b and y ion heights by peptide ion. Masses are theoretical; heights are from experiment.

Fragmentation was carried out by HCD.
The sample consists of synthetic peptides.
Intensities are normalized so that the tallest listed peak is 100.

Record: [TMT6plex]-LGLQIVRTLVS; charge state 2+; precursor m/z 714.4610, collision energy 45
343.254 41 b1
400.276 42 b2
505.340 12 b7++
513.360 51 b3
555.863 6 b8++
575.351 7 y5
612.406 9 b9++
641.418 100 b4
674.420 7 y6
754.502 52 b5
853.571 21 b6
915.562 5 y8
1085.668 16 y10

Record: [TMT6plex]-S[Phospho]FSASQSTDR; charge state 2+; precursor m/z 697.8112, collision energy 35
175.119 100 y1
290.146 7 y2
391.194 6 y3
397.169 23 b1
478.226 9 y4
544.237 2 b2
606.284 5 y5
693.316 15 y6
702.306 7 b4
764.353 12 y7
789.338 2 b5
851.385 19 y8
917.397 3 b6
998.454 26 y9
1220.503 5 b9

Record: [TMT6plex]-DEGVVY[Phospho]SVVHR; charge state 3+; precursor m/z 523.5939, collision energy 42
156.593 3 y2++
175.119 49 y1
206.127 3 y3++
255.661 1 y4++
299.177 2 y5++
312.178 32 y2
345.197 16 b1
411.246 35 y3
420.692 3 y6++
470.226 3 y7++
474.240 24 b2
510.315 14 y4
531.261 100 b3
597.347 33 y5
630.330 74 b4
729.398 22 b5
840.376 19 y6
939.445 4 y7
972.428 1 b6